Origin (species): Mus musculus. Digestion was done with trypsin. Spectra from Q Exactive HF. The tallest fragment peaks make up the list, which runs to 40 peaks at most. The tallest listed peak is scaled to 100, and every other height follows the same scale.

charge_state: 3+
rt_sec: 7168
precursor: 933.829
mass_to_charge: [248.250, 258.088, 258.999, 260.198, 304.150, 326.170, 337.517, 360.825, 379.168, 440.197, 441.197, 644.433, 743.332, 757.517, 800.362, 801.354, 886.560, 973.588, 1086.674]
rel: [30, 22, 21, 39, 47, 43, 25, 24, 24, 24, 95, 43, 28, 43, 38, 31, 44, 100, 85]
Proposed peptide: GEVPC[+57.0215]TVTTASPLDDAVLSELK[+56.0262]TVLK
Conf.: tentative
Alternative assignments: none close
Precursor neutral mass: 2798.465 Da
Assigned peaks:
internal-PC[+57.0215]	258.088
y_2	260.198
internal-EVP	326.170
internal-PLDD	441.197
y_5	644.433
b_7	743.332
y_6	757.517
y_7	886.560
y_8	973.588
y_9	1086.674